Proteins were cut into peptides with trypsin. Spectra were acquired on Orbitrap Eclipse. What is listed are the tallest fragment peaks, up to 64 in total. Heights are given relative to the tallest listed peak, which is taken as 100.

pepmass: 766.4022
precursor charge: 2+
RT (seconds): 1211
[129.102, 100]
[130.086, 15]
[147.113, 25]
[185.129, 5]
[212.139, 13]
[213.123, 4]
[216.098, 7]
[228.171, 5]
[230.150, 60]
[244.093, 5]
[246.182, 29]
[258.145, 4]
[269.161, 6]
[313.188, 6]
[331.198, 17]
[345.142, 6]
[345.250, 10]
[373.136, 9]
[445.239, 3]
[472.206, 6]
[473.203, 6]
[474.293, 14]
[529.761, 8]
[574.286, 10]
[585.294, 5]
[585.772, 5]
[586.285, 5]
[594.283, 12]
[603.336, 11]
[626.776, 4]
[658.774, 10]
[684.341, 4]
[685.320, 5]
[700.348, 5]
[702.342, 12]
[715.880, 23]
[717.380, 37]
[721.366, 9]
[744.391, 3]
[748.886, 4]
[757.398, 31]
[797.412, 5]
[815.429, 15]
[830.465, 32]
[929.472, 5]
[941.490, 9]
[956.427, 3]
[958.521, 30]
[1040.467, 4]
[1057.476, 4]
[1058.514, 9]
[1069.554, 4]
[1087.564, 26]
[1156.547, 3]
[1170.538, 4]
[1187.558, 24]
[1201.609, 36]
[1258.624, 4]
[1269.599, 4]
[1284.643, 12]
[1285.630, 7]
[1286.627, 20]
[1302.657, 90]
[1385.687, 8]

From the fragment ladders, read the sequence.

The 2+ precursor ion, m/z 766.4022, has neutral mass 1530.790 Da.

The y ladder begins at 19.018 (water plus a proton) and is read from the C-terminus:
y1 147.113: +128.095 = K
y2 246.182: +99.069 = V
y3 345.250: +99.068 = V
y4 474.293: +129.043 = E
y5 603.336: +129.043 = E
y6 717.380: +114.044 = N
y7 830.465: +113.085 = L/I
y8 958.521: +128.056 = Q
y9 1087.564: +129.043 = E
y10 1201.609: +114.045 = N
y11 1302.657: +101.048 = T
MH+ - last y ion: 229.14 = tentatively K + T, order unknown

Starting from a proton (1.007), the b series reads from the N-terminus:
b2 230.150: +229.143 = tentatively K + T, order unknown
b3 331.198: +101.048 = T
b4 445.239: +114.041 = N
b5 574.286: +129.047 = E
b6 702.342: +128.056 = Q
b7 815.429: +113.087 = L/I
b8 929.472: +114.043 = N
b9 1058.514: +129.042 = E
b10 1187.558: +129.044 = E
b11 1286.627: +99.069 = V
b12 1385.687: +99.060 = V
Remaining mass between the last b ion and MH+ - H2O: 128.10 = K

So far the sequence reads [229.143 Da]TNEQLNEEVVK, with masses in place of the unread parts. Each L may be isoleucine.

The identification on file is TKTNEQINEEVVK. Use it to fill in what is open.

229.143 Da is TK, whose residues add up to 229.143.
Its calculated mass is 1530.789 Da, and the precursor gives 1530.790.

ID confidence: secure, 99%
Labelled peaks:
ion	m/z
y1-H2O	129.102
y1-NH3	130.086
y1	147.113
b2-H2O	212.139
b2-NH3	213.123
internal-TN	216.098
y2-H2O	228.171
b2	230.150
internal-NE	244.093
y2	246.182
b3-H2O	313.188
b3	331.198
internal-TNE	345.142
y3	345.250
internal-NEE	373.136
b4	445.239
internal-NEEV	472.206
internal-TNEQ	473.203
y4	474.293
b9(2+)	529.761
b5	574.286
b10-NH3(2+)	585.772
b10(2+)	594.283
y5	603.336
b6-NH3	685.320
y6-NH3	700.348
b6	702.342
y12(2+)	715.880
y6	717.380
prec-H2O(2+)	757.398
b7-H2O	797.412
b7	815.429
y7	830.465
b8	929.472
y8-NH3	941.490
y8	958.521
b9	1058.514
y9-H2O	1069.554
y9	1087.564
b10-NH3	1170.538
b10	1187.558
y10	1201.609
a11	1258.624
b11-NH3	1269.599
y11-H2O	1284.643
y11-NH3	1285.630
b11	1286.627
y11	1302.657
b12	1385.687